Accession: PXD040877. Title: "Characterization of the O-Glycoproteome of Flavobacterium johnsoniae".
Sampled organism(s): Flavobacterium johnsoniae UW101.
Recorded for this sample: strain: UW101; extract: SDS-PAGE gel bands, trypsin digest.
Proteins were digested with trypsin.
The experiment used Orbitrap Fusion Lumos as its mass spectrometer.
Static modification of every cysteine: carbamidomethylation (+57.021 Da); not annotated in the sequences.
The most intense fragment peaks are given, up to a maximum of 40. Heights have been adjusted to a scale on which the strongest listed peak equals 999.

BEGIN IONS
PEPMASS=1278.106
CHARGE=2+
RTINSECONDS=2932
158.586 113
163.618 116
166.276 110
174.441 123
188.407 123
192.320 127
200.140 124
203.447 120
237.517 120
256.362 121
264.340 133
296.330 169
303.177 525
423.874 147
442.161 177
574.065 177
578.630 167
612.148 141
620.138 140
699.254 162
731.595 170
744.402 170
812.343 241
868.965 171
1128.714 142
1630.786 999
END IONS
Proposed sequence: DYYEQLLPAGGNAGQYAGVLGDQR, 0.90
Modified residues: none | Calculated mass: 2554.2088 Da | Source protein: TonB-dependent receptor (Fjoh_1887, A5FIQ6) | Species: Flavobacterium johnsoniae
Explained peaks:
m/z 303.177: y2
m/z 442.161: b3
m/z 699.254: b5
m/z 744.402: y7
m/z 812.343: b6
m/z 1630.786: y17